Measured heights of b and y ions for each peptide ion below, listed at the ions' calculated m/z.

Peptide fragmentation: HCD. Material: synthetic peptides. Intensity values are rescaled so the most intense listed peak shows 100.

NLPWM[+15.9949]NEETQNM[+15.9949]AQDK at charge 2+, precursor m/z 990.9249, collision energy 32
147.113 = 15 (y1+)
228.134 = 13 (b2+)
262.140 = 24 (y2+)
325.187 = 17 (b3+)
390.198 = 11 (y3+)
461.235 = 24 (y4+)
608.271 = 10 (y5+)
722.314 = 23 (y6+)
735.795 = 4 (y12++)
772.345 = 3 (b6+)
828.835 = 7 (y13++)
850.372 = 12 (y7+)
877.361 = 100 (y14++)
933.904 = 5 (y15++)
951.420 = 22 (y8+)
1080.463 = 24 (y9+)
1209.505 = 11 (y10+)
1259.536 = 19 (b10+)
1323.548 = 27 (y11+)
1470.583 = 16 (y12+)
1656.663 = 5 (y13+)
1753.716 = 7 (y14+)

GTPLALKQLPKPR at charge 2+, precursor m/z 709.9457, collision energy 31
159.076 = 2 (b2+)
175.119 = 6 (y1+)
256.129 = 5 (b3+)
272.172 = 7 (y2+)
341.218 = 4 (b7++)
369.213 = 4 (b4+)
400.267 = 2 (y3+)
433.782 = 2 (y7++)
440.250 = 12 (b5+)
490.324 = 4 (y8++)
497.319 = 23 (y4+)
525.843 = 9 (y9++)
553.334 = 5 (b6+)
582.385 = 3 (y10++)
610.404 = 14 (y5+)
622.890 = 3 (b12++)
630.911 = 100 (y11++)
681.435 = 5 (y12++)
738.462 = 29 (y6+)
809.488 = 4 (b8+)
866.557 = 32 (y7+)
922.572 = 6 (b9+)
979.641 = 29 (y8+)
1050.678 = 22 (y9+)
1147.720 = 1 (b11+)
1163.762 = 5 (y10+)
1260.815 = 6 (y11+)

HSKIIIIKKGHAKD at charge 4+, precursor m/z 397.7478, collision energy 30
134.045 = 19 (y1+)
177.100 = 3 (b3++)
225.098 = 44 (b2+)
233.642 = 17 (b4++)
235.622 = 10 (y4++)
262.140 = 21 (y2+)
264.132 = 9 (y5++)
290.184 = 33 (b5++)
299.515 = 5 (y8+++)
328.180 = 6 (y6++)
333.177 = 18 (y3+)
337.210 = 20 (y9+++)
346.726 = 10 (b6++)
353.193 = 43 (b3+)
354.578 = 4 (b9+++)
373.585 = 2 (b10+++)
374.905 = 14 (y10+++)
392.227 = 56 (y7++)
412.599 = 3 (y11+++)
419.271 = 4 (b11+++)
442.950 = 5 (b12+++)
448.769 = 100 (y8++)
455.298 = 4 (y12+++)
466.277 = 47 (b4+)
470.236 = 9 (y4+)
484.308 = 7 (y13+++)
485.649 = 9 (b13+++)
505.311 = 94 (y9++)
527.257 = 33 (y5+)
561.853 = 30 (y10++)
579.361 = 29 (b5+)
618.395 = 4 (y11++)
655.352 = 53 (y6+)
692.445 = 13 (b6+)
783.447 = 46 (y7+)
805.529 = 3 (b7+)
896.531 = 16 (y8+)
1009.615 = 2 (y9+)

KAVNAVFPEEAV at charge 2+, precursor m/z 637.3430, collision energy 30
118.086 = 21 (y1+)
189.123 = 38 (y2+)
292.182 = 1 (b6++)
299.208 = 5 (b3+)
318.166 = 4 (y3+)
365.716 = 4 (b7++)
413.251 = 3 (b4+)
414.242 = 6 (b8++)
478.764 = 6 (b9++)
484.288 = 7 (b5+)
543.285 = 8 (b10++)
544.261 = 31 (y5+)
578.803 = 1 (b11++)
583.356 = 36 (b6+)
691.330 = 14 (y6+)
730.425 = 100 (b7+)
827.477 = 3 (b8+)
956.520 = 39 (b9+)
1085.563 = 29 (b10+)
1156.600 = 8 (b11+)

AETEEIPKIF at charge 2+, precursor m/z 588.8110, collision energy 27
166.086 = 21 (y1+)
201.087 = 42 (b2+)
279.170 = 11 (y2+)
302.135 = 13 (b3+)
407.265 = 6 (y3+)
431.177 = 6 (b4+)
488.771 = 16 (y8++)
504.318 = 100 (y4+)
560.220 = 18 (b5+)
617.402 = 23 (y5+)
673.304 = 13 (b6+)
746.445 = 36 (y6+)
875.487 = 18 (y7+)
898.452 = 4 (b8+)
976.535 = 39 (y8+)
1011.536 = 13 (b9+)

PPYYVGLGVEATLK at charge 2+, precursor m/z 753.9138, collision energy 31
147.113 = 47 (y1+)
195.113 = 9 (b2+)
260.197 = 42 (y2+)
358.176 = 32 (b3+)
361.245 = 26 (y3+)
432.282 = 33 (y4+)
521.239 = 44 (b4+)
561.324 = 23 (y5+)
620.308 = 46 (b5+)
660.393 = 7 (y6+)
677.329 = 16 (b6+)
705.387 = 44 (y13++)
717.414 = 37 (y7+)
790.413 = 26 (b7+)
830.498 = 16 (y8+)
847.435 = 40 (b8+)
887.520 = 100 (y9+)
946.503 = 51 (b9+)
986.588 = 63 (y10+)
1075.546 = 49 (b10+)
1146.583 = 23 (b11+)
1149.651 = 60 (y11+)
1247.631 = 19 (b12+)
1312.715 = 32 (y12+)
1360.715 = 7 (b13+)
1409.767 = 28 (y13+)

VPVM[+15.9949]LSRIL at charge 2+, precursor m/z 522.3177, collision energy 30
132.102 = 3 (y1+)
197.128 = 20 (b2+)
296.197 = 4 (b3+)
374.723 = 1 (y6++)
400.228 = 5 (b7++)
401.287 = 2 (y3+)
424.257 = 6 (y7++)
443.232 = 2 (b4+)
456.770 = 4 (b8++)
472.784 = 100 (y8++)
488.319 = 8 (y4+)
556.316 = 1 (b5+)
601.403 = 12 (y5+)
748.439 = 21 (y6+)
847.507 = 14 (y7+)
944.560 = 6 (y8+)